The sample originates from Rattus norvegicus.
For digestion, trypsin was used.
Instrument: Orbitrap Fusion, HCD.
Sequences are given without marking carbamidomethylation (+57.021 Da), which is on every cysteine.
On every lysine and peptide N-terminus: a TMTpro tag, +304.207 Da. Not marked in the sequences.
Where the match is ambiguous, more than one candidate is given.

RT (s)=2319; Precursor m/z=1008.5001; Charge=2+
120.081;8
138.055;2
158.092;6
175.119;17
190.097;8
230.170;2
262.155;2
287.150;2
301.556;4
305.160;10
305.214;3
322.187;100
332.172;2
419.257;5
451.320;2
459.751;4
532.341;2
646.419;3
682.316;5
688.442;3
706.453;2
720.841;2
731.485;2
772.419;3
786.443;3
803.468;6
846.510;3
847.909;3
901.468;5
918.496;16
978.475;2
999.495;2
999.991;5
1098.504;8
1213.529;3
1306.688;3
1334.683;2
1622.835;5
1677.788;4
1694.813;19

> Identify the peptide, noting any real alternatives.
NLRDDISSETSGDFR
Est. probability: 0.99

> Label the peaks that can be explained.
immonium F 120.081
y1-NH3 158.092
y1 175.119
y2-NH3 305.160
cleaved tag 305.214
y2 322.187
b1 419.257
b2 532.341
y6 682.316
b3 688.442
b4-NH3 786.443
b4 803.468
b13++ 847.909
b5-NH3 901.468
b5 918.496
parent-H2O++ 999.495
parent-NH3++ 999.991
y10 1098.504
y11 1213.529
a9 1306.688
b9 1334.683
b13-NH3 1677.788
b13 1694.813

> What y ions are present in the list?
y1, y2, y6, y10 and y11.

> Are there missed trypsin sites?
After R3; 1 in total.

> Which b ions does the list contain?
b1, b2, b3, b4, b5, b9 and b13.